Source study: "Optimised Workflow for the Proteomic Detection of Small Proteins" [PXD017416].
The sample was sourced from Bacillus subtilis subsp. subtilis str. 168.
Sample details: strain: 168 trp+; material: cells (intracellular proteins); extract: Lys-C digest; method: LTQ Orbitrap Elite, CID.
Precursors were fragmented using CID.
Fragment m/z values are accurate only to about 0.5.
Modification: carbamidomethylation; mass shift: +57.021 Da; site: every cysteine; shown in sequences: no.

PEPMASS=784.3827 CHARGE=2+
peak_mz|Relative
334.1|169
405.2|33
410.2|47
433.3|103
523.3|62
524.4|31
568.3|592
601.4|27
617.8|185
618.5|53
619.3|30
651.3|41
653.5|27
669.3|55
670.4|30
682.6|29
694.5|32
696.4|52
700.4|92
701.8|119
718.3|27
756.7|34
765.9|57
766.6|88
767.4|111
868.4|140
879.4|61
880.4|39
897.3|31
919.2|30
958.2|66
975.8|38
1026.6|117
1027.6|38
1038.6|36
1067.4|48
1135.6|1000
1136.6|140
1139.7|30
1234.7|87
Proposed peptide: GYIVPGLGDAGDRMF (near certain)
Mods: none
Chemical formula: C70H106N18O21S
Calculated mass: 1566.7501 Da
Error: +0.5 ppm
Explained intensity: 69%
Bond coverage: 7 of 14
Source protein: Uracil phosphoribosyltransferase (upp, P39149)
Position in protein: 192-206
Neutral mass: 1566.751 Da
Residues the ladder does not order: G1-I3, G6-L7, G8-D9, A10-G11, D12-M14
Annotation:
- 334.1: b3
- 405.2: a4
- 433.3: b4
- 568.3: y4
- 617.8: y12(2+)
- 682.6: b7-H2O
- 696.4: y6
- 700.4: b7
- 701.8: b14(2+)
- 868.4: y8
- 1038.6: y10
- 1135.6: y11
- 1136.6: y11 M+1
- 1234.7: y12